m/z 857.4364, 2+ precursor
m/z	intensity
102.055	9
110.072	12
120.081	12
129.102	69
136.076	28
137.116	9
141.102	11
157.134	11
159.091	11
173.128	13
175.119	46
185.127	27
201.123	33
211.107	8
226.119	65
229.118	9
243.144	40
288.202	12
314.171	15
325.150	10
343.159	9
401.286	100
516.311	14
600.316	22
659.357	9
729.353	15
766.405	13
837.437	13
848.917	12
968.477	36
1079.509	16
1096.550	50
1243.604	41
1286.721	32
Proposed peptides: {"EVNKFQMAYSN[Deamidated]LLR": "99%"}
Mods: deamidation on N11 | Calculated mass: 1712.8556 Da | Error: +1.5 ppm | Bonds covered: 11 of 13 | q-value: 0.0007 | Protein: Signal recognition particle 14 kDa protein (SRP14, P37108) | Observed mass: 1712.858 Da | Residues whose order the peaks leave open: E1-V2, Y9-S10
What each peak is:
- a1, 102.055
- Imm-F, 120.081
- Imm-Y, 136.076
- y1, 175.119
- a2, 201.123
- b2-H2O, 211.107
- b2, 229.118
- internal NK, 243.144
- y2, 288.202
- b3-H2O, 325.150
- b3, 343.159
- y3, 401.286
- y4, 516.311
- b5-H2O, 600.316
- b6-NH3, 729.353
- y6, 766.405
- y7, 837.437
- parent-NH3++, 848.917
- y8, 968.477
- y9-NH3, 1079.509
- y9, 1096.550
- y10, 1243.604

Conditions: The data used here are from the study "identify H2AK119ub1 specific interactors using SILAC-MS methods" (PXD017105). The sample comes from Homo sapiens. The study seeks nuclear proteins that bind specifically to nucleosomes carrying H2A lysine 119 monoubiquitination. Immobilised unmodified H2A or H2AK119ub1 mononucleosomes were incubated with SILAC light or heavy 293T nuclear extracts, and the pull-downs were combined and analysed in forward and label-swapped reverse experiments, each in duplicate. Conditions of this sample: strain: HEK293T; material: nuclear extract pull-down; extract: mononucleosome pull-down, in-gel digest; bait: H2AK119ub1 mononucleosome and unmodified H2A mononucleosome mixed. Digest: trypsin. Measured on Q Exactive (HCD).